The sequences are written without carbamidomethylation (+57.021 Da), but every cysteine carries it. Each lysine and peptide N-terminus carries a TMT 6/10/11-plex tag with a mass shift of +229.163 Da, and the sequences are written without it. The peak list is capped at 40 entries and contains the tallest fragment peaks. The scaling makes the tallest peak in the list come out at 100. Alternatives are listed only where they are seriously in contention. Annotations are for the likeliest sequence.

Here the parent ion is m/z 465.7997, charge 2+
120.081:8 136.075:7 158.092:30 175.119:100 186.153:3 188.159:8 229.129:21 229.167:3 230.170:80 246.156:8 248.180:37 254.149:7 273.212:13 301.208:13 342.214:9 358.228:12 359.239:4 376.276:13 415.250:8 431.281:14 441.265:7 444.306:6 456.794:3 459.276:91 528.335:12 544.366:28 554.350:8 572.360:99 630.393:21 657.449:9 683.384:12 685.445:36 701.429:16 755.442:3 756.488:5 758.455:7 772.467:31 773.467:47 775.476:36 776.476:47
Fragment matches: 175.119: y1 | 246.156: y2 | 359.239: y3 | 630.393: y6 | 301.208: b1 | 358.228: b2 | 459.276: b3 | 572.360: b4 | 685.445: b5 | 756.488: b6 | 158.092: y1-NH3 | 229.129: y2-NH3 | 342.214: y3-NH3 | 441.265: b3-H2O | 554.350: b4-H2O | 273.212: a1 | 431.281: a3 | 544.366: a4 | 657.449: a5 | 456.794: precursor-H2O(2+) | 230.170: whole tag
Top candidate: AGTIIAR [0.99]
Mods: only the fixed ones
Chemical formula: C38[13C]4H76N11[15N]O11
Error: -1.4 ppm
Order not shown by the fragments: none

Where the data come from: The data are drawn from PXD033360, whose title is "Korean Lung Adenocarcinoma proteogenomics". The specimen is from Homo sapiens. The protein sample was treated with trypsin for digestion. Tandem mass spectra were obtained on Q Exactive by means of HCD fragmentation.